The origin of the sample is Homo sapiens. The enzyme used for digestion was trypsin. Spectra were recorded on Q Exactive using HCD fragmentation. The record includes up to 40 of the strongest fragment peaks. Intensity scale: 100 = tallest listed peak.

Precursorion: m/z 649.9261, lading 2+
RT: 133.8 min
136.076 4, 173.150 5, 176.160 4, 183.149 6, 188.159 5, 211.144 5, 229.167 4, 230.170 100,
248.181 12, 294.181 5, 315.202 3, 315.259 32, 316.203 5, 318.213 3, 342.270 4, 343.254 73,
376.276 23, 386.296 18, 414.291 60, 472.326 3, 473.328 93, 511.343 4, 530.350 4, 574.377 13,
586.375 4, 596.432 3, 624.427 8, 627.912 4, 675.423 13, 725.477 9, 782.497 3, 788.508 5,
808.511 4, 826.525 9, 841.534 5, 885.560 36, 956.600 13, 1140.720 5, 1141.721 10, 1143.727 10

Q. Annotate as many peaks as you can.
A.
y1 +K[TMT6plex]: 376.276
y2 +P: 473.328
y3 +T: 574.377
y4 +T: 675.423
y5 +L: 788.508
y6 +P: 885.560
y7 +A: 956.600
b1 +[TMT6plex]-L: 343.254
b2 +A: 414.291
b3 +P: 511.343
b4 +L: 624.427
b5 +T: 725.477
b6 +T: 826.525
b6-H2O: 808.511
a1: 315.259
a2: 386.296
a4: 596.432
PL-CO internal: 183.149
PL internal: 211.144
tag ion: 230.170

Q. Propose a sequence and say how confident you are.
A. [TMT6plex]-LAPLTTPK[TMT6plex], almost certain

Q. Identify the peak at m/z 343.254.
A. At m/z 343.254: b1, corresponding to the first residue (L), charge 1+.

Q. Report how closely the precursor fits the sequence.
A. Referenced to the computed m/z of 649.9260, the error is +0.1 ppm.